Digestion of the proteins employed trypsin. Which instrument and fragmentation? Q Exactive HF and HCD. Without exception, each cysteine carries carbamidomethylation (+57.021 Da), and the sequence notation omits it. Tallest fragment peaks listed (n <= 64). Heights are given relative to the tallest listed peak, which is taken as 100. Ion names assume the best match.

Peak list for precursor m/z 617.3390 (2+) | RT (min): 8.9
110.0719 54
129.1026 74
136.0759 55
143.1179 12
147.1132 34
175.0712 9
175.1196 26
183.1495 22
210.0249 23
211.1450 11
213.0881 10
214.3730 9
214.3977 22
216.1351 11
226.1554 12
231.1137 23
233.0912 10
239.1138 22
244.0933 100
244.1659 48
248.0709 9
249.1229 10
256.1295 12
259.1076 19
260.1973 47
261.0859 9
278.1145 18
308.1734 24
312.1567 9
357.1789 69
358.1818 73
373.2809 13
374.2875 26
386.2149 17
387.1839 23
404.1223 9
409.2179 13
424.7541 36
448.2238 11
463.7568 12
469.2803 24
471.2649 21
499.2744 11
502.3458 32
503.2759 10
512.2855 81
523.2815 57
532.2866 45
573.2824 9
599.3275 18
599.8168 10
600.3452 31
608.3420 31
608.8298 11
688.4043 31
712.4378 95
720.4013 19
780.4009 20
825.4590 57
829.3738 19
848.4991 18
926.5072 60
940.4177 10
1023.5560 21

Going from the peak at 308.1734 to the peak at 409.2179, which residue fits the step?
The residue mass of threonine (T) is 101.0477, which matches the gap of 101.0445.

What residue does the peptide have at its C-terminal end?
Residue: arginine (R).

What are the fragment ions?
926.5072 y8, 523.2815 y9-H2O++, 825.4590 y7, 110.0719 Imm-H, 532.2866 y9++, 688.4043 y6, 175.1196 y1, 308.1734 b3, 409.2179 b4, 143.1179 a2, 463.7568 y8++, 608.8298 precursor-NH3++

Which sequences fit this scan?
AVHTHSEALLR (confidence 99%)